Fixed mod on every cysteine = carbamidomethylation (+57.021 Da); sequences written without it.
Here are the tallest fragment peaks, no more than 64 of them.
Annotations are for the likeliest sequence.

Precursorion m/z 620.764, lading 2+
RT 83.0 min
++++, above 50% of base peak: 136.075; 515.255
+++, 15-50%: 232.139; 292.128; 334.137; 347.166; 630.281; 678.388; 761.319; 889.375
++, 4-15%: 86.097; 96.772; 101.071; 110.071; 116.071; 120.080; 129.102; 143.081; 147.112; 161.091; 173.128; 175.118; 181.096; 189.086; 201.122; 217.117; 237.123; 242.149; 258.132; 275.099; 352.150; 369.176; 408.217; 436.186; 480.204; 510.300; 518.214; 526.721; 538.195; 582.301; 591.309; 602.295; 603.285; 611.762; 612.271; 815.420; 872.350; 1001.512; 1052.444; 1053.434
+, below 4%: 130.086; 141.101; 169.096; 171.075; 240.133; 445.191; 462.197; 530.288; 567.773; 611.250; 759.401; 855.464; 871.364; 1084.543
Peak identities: 515.255 = y5; 136.075 = imm Y; 761.319 = y7; 292.128 = YQ internal; 232.139 = y2; 334.137 = b3-H2O; 630.281 = y6; 889.375 = y8; 347.166 = y3; 175.118 = y1; 872.350 = y8-NH3; 189.086 = b2; 161.091 = a2; 436.186 = y8-H2O 2+; 1052.444 = y9; 518.214 = y9-NH3 2+; 101.071 = imm Q; 480.204 = b4; 538.195 = YQMD internal; 352.150 = b3; 258.132 = y5 2+; 612.271 = y6-H2O; 611.762 = parent-H2O 2+; 526.721 = y9 2+; 169.096 = PA internal; 171.075 = b2-H2O; 462.197 = b4-H2O; 871.364 = y8-H2O; 141.101 = PA-CO internal; 445.191 = y8 2+; 611.250 = b5
Likeliest peptide: STYQMDPAN(deam)GR - very high
Modifications: deamidation on N9 | Measured neutral mass: 1239.513 Da

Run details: Digestion: trypsin. The measurements used Q Exactive as the mass spectrometer and HCD for fragmentation.